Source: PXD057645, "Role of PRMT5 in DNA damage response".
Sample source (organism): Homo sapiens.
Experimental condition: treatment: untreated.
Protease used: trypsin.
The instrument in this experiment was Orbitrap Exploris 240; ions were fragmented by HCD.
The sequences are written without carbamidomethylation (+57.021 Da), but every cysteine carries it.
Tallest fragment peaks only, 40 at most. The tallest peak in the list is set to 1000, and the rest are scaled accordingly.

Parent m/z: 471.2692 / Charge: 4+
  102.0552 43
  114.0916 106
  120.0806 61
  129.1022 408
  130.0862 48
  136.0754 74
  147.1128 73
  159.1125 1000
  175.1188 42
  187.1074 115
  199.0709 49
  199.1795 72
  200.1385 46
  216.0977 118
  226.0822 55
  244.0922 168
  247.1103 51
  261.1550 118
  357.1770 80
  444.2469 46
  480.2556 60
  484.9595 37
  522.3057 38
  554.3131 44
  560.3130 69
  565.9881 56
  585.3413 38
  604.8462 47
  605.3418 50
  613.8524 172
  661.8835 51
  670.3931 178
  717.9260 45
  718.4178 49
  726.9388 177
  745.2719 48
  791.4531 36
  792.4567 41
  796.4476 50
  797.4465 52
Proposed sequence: SVNELIYKRGYGKINK (probable)
Modified residues: none
Chemical formula: C85H140N24O24
Monoisotopic mass: 1881.0472 Da
Mass error: +0.2 ppm
Share of listed intensity explained: 76%
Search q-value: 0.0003
Source protein: Large ribosomal subunit protein uL30 (RPL7, P18124)
Location: 149-164
Protein's organism: Homo sapiens
Marked peaks: 147.1128 y1 +K | 261.1550 y2 +N | 613.8524 y10++ | 670.3931 y11++ +I | 726.9388 y12++ +L | 484.9595 y12+++ | 791.4531 y13++ +E | 565.9881 y14+++ +N | 187.1074 b2 +SV | 129.1022 y1-H2O | 130.0862 y1-NH3 | 605.3418 y10-NH3++ | 661.8835 y11-NH3++ | 718.4178 y12-NH3++ | 159.1125 a2 | 216.0977 int(NE-CO) | 226.0822 int(NE-H2O) | 244.0922 int(NE) | 357.1770 int(NEL) | 102.0552 imm E | 136.0754 imm Y